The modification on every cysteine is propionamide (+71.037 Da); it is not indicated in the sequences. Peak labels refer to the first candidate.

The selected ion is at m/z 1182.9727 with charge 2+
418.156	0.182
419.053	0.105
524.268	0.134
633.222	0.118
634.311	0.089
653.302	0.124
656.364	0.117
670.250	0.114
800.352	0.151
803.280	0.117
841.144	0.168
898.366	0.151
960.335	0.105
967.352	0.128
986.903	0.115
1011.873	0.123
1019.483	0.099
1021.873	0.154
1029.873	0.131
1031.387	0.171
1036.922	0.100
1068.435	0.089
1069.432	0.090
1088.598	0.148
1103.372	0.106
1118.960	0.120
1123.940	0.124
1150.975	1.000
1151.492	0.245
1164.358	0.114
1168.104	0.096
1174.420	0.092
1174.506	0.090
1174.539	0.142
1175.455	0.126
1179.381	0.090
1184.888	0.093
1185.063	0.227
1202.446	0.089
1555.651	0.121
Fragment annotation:
- 524.268: y3 +WYR
- 653.302: y4 +E
- 986.903: y16++
- 1068.435: y17++ +Y
- 898.366: b8
- 1123.940: y18-NH3++
Ranked matches:
#1 TQYEAM(ox)ASSNM(ox)HEAEEWYR	fairly confident
Modified residues: oxidation on M6 and oxidation on M11 | Chemical formula: C99H141N27O37S2 | Theoretical neutral mass: 2363.9423 Da | Explained intensity: 12% | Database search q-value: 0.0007 | Protein: Glial fibrillary acidic protein (GFAP, P14136) | Residues: 240-258 | Protein's organism: Homo sapiens | Neutral mass: 2363.931 Da

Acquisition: This sample is of Homo sapiens origin. Recorded for this sample: material: cerebral cortex; clinical group: chronic traumatic encephalopathy; extract: sarkosyl-insoluble fraction. The peptides result from digestion with trypsin. Measured on timsTOF Pro.